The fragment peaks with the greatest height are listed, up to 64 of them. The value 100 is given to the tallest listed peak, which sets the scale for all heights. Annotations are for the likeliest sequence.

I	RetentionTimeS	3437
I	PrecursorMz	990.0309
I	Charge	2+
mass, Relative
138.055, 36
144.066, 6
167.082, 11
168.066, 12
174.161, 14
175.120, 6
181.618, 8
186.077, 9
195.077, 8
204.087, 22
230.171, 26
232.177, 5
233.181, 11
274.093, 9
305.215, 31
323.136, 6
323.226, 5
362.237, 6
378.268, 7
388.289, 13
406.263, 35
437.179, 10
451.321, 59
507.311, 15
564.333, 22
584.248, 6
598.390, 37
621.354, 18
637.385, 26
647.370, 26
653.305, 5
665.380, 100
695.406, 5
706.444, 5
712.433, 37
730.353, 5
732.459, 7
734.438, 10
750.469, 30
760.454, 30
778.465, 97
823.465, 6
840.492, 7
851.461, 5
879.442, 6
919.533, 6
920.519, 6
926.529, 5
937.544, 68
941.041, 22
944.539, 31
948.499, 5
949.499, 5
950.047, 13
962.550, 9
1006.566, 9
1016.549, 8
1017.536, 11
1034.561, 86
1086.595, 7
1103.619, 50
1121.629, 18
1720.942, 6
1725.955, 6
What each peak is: 451.321 y1, 598.390 y2, 712.433 y3, 840.492 y4, 937.544 y5, 406.263 b1, 507.311 b2, 564.333 b3, 665.380 b4, 778.465 b5, 695.406 y3-NH3, 823.465 y4-NH3, 920.519 y5-NH3, 1006.566 y6-H3PO4, 1103.619 y7-H3PO4, 647.370 b4-H2O, 760.454 b5-H2O, 944.539 b7-H3PO4, 378.268 a1, 637.385 a4, 750.469 a5, 941.041 prec-H3PO4 2+, 305.215 tag ion
First choice: [+304.2071]-TTGTLPS[+79.9663]PQNFK[+304.2071] (confident)
PTMs: a TMTpro tag on the N-terminus, phosphorylation on S7 and a TMTpro tag on K12 | Calculated mass: 1978.0422 Da | Mass error: +2.6 ppm | Backbone bonds with an ion: 10 of 11 | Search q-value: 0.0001 | Protein's organism: Mus musculus

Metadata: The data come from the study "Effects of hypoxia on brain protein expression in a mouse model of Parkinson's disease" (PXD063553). Taxonomy: Mus musculus. The study tests whether chronic continuous hypoxia (11% oxygen) prevents neurodegeneration in a mouse Parkinson's disease model made by intrastriatal injection of alpha-synuclein preformed fibrils, with alpha-synuclein monomer as the control. Substantia nigra proteomes and phosphoproteomes from four groups (monomer or fibril injection, each under normoxia or hypoxia) were quantified by TMTpro multiplexing. Sample details: strain: C57BL/6J; material: substantia nigra; extract: phosphopeptide enrichment (Fe-NTA); method: TMTpro multiplex, Orbitrap LC-MS/MS; mixed conditions: alpha-synuclein monomer or preformed fibril injection, normoxia (21% oxygen) or hypoxia (11% oxygen). Enzymatic digestion was performed using trypsin. Fragmented using HCD.